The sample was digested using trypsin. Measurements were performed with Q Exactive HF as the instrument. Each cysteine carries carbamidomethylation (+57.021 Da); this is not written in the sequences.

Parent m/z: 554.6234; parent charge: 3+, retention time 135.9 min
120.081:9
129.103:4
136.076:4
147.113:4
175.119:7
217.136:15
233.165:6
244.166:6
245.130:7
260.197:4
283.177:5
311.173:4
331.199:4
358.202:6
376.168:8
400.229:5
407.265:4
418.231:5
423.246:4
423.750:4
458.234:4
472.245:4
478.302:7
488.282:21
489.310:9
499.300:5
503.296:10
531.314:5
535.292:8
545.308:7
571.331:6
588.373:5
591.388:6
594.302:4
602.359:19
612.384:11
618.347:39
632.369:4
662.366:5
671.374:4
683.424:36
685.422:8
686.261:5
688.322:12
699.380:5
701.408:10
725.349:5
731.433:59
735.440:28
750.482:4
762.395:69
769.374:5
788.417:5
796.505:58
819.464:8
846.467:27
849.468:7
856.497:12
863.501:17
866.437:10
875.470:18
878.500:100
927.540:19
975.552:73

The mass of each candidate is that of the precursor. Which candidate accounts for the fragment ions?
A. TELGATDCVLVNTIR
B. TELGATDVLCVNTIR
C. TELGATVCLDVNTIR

TELGATDVLCVNTIR, option B. Per candidate, the matched b and y ions number 5 for A, 7 for B and 4 for C.

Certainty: 99%
Fragment assignments: 175.119 [y1] | 472.245 [b5] | 503.296 [y4] | 602.359 [y5] | 688.322 [b7] | 762.395 [y6] | 769.374 [b8-H2O] | 875.470 [y7]
Likely also present: MPFLSISSPK [z=2] - 147.113 [y1] | 244.166 [y2] | 331.199 [y3] | 376.168 [b3] | 418.231 [y4] | 531.314 [y5] | 618.347 [y6] | 731.433 [y7] | 878.500 [y8] | 975.552 [y9]